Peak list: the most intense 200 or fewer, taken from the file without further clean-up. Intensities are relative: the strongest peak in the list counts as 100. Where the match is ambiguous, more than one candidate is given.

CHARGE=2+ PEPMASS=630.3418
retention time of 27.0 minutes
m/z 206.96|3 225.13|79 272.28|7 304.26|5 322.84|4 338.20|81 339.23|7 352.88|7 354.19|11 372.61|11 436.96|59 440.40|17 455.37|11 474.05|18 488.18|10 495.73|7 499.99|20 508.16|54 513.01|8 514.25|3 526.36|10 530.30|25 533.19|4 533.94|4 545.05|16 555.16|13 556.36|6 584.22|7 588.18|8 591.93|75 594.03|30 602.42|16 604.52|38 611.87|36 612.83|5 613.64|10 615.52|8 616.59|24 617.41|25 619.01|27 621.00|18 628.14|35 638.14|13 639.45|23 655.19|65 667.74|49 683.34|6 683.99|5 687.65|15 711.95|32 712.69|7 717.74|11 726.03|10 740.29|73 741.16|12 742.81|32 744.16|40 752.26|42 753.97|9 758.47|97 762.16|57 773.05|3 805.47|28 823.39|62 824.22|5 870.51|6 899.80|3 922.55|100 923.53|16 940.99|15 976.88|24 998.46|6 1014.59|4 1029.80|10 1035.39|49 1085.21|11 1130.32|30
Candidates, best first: {"SHIVAITFSER": 0.99}
Modified residues: none
Molecular formula: C56H90N16O17
Calculated monoisotopic mass: 1258.6670 Da
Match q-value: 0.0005
Precursor neutral mass: 1258.669 Da
Assignments: 304.26 y2, 639.45 y5, 752.26 y6, 823.39 y7, 922.55 y8, 1035.39 y9, 225.13 b2, 338.20 b3, 436.96 b4, 508.16 b5, 206.96 b2-H2O, 824.22 y7 13C, 923.53 y8 13C

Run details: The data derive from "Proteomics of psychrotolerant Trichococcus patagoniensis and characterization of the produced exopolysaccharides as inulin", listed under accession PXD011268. Organism(s): Trichococcus patagoniensis. Conditions of this sample: strain: DSM 18806T; material: cells; treatment: growth at 30 °C; extract: French press lysate, in-gel tryptic digest; fraction: gel slice a. Digestion enzyme: trypsin. Tandem mass spectra were obtained on LTQ Orbitrap by means of CID fragmentation. Low-resolution MS/MS; allow 0.5 m/z on fragment masses.